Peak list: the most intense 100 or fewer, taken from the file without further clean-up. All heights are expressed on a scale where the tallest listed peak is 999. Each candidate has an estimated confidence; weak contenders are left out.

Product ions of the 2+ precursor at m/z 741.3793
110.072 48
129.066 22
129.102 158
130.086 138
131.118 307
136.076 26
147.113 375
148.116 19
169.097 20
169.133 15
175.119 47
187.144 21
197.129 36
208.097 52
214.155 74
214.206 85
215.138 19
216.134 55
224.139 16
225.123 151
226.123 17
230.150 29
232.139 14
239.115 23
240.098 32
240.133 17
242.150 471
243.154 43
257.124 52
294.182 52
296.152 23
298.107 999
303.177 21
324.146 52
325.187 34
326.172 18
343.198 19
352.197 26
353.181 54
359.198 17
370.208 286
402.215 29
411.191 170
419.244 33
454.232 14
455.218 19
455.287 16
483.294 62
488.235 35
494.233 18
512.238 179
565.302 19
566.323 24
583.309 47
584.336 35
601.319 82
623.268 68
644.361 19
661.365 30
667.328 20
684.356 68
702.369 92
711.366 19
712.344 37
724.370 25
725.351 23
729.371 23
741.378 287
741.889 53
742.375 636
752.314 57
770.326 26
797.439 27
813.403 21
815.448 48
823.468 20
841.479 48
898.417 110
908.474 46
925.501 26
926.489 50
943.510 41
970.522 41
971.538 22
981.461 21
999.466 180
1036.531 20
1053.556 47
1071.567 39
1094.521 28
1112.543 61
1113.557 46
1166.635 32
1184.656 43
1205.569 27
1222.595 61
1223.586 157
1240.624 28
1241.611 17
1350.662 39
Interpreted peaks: 147.113 y1, 298.107 y2, 411.191 y3, 512.238 y4, 770.326 y6, 898.417 y7, 999.466 y8, 1112.543 y9, 242.150 b2, 370.208 b3, 483.294 b4, 584.336 b5, 841.479 b7, 970.522 b8, 1071.567 b9, 1184.656 b10, 129.102 y1-18, 130.086 y1-17, 494.233 y4-18, 623.268 y5-18, 752.314 y6-18, 981.461 y8-18, 1222.595 y10-18, 1223.586 y10-17, 1350.662 y11-18, 224.139 b2-18, 225.123 b2-17, 352.197 b3-18, 353.181 b3-17, 823.468 b7-18, 1053.556 b9-18, 1166.635 b10-18, 214.155 a2, 741.378 precursor^2+, 187.144 internal LT-28, 197.129 internal LT-18, 215.138 internal LT, 230.150 internal TK, 257.124 internal QQ, 325.187 internal QLT-18, 343.198 internal QLT, 488.235 internal TKEE, 148.116 y1 iso1, 243.154 b2 iso1
Sequence: LQQLTKEETIC(+47.98)K
ID confidence: 0.90
Mods: trioxidation on C11 | Monoisotopic mass: 1480.7443 Da | Precursor error: -0.2 ppm | Explained intensity: 64% | Bonds covered: 10 of 11 | Species: Mus musculus | Stretches of unproven order: L1-Q2

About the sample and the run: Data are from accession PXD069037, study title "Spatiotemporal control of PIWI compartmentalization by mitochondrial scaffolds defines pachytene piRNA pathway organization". The sample was prepared from Mus musculus. Sample details: material: testis; genotype: wild type; time: adult; extract: immunoprecipitate. Proteolytic enzyme: trypsin. The mass spectrometer used for acquisition was Q Exactive. Processing: isotope clusters collapsed and converted to charge 1; other peaks left as measured.